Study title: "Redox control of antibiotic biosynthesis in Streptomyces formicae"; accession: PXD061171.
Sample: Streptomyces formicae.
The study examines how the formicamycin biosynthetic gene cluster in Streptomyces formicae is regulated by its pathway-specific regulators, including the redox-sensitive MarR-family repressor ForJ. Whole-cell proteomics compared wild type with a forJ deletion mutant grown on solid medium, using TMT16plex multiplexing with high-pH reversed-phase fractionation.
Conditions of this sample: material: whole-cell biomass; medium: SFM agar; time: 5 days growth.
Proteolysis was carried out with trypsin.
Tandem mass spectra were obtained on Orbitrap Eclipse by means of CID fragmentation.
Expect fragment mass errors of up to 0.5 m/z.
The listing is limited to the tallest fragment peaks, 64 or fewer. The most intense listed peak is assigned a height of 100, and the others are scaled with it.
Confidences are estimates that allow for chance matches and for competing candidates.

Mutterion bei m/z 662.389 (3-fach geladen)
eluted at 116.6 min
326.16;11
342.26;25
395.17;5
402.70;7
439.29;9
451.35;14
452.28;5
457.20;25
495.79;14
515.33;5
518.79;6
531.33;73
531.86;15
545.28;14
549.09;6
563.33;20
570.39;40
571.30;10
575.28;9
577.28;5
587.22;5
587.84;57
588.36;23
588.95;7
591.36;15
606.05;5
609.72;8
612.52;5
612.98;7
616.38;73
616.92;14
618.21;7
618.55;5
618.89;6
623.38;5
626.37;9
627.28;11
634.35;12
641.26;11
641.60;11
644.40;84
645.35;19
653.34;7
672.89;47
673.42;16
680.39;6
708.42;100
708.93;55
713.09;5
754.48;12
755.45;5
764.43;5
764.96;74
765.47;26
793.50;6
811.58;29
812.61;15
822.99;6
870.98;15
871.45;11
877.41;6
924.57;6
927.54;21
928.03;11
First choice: [+304.2071]-SLAEVADALGIAIDPLL (90%)
Modified residues: a TMTpro tag on the N-terminus | Chemical formula: C84[13C]7H154N18[15N]2O28 | Bonds covered: 9 of 16 | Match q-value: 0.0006 | Neutral mass: 1984.145 Da | Cleavage: one end was not made by the enzyme | Residues the ladder does not order: S1-A8
Fragment assignments:
mz,ion
342.26,y3+
457.20,y4+
570.39,y5+
641.60,y6+
754.48,y7+
811.58,y8+
924.57,y9+
531.33,b8++
587.84,b9++
616.38,b10++
672.89,b11++
708.42,b12++
764.96,b13++
870.98,b15++
927.54,b16++
439.29,y4-H2O+
623.38,y6-H2O+
571.30,y5+ 13C
755.45,y7+ 13C
812.61,y8+ 13C